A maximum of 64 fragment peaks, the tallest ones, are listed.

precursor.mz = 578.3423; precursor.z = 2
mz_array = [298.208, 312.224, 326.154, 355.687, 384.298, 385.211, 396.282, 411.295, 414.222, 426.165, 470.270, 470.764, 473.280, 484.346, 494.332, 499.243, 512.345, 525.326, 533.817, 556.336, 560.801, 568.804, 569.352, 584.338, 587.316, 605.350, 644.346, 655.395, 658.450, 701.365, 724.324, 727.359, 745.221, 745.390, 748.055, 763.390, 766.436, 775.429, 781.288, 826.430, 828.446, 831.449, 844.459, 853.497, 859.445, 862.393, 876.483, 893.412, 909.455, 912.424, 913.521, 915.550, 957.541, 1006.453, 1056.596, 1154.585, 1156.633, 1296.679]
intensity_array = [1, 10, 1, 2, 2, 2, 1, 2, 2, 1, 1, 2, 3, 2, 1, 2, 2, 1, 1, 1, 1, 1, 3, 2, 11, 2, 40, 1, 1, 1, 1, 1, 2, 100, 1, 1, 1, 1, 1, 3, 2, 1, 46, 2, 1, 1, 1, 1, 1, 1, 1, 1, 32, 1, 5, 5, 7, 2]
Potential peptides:
1. VVLVTGGGAGLGR: very high, 99%
Mods: none | Error: -6.1 ppm | Intensity explained: 80% | Cleavages seen: 7 of 12 | Protein: Peroxisomal hydratase-dehydrogenase-epimerase (PDIGIT_LOCUS10163, A0A9W4XTI1) | Neutral mass: 1154.670 Da | Order taken from the database: A9-R13
Ions assigned:
b3	312.224
y4-17	385.211
b4	411.295
y10-17(2+)	414.222
y11-18(2+)	470.270
y11-17(2+)	470.764
y5	473.280
a5	484.346
b5-18	494.332
b5	512.345
b6	569.352
y7	587.316
y8	644.346
y9	745.390
y10	844.459
y11	957.541
y12	1056.596

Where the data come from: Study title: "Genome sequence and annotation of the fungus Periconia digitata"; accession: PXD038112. Organism: Periconia digitata. The sample: strain: Y3 (CNCM I-4278); material: mycelium. The enzyme used for digestion was trypsin. Mass spectrometer: timsTOF Pro.